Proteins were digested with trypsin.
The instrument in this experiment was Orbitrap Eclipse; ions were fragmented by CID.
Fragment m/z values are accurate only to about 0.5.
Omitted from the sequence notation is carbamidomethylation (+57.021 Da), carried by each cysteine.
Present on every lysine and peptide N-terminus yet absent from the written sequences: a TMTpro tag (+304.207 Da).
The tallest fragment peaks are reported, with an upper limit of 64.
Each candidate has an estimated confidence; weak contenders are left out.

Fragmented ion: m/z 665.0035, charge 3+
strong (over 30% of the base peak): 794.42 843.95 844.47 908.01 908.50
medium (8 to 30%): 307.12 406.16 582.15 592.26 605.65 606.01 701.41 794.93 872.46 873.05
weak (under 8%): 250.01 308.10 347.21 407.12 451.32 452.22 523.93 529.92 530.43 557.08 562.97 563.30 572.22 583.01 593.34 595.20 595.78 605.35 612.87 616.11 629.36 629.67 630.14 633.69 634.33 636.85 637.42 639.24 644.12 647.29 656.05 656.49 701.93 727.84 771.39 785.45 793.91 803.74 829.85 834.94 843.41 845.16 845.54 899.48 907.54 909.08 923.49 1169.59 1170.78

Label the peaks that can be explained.
250.01 = y2, 307.12 = y3, 406.16 = y4, 407.12 = y4 13C, 572.22 = b5²⁺, 592.26 = y5, 593.34 = y5 13C, 636.85 = b6²⁺, 701.41 = b7²⁺, 794.42 = b8²⁺, 834.94 = b9-H2O²⁺, 843.95 = b9²⁺, 872.46 = b10²⁺, 908.01 = b11²⁺

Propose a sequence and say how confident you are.
FSDGKEEWVGAC
Confidence: 99%
Could also be: none in contention

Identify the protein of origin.
Molybdopterin synthase catalytic subunit 1 (KY5_5322, A0A291QEW2), residues 143 to 154.

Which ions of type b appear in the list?
b5, b6, b7, b8, b9, b10 and b11.

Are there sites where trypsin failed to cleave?
Yes; the enzyme missed 1, after K5.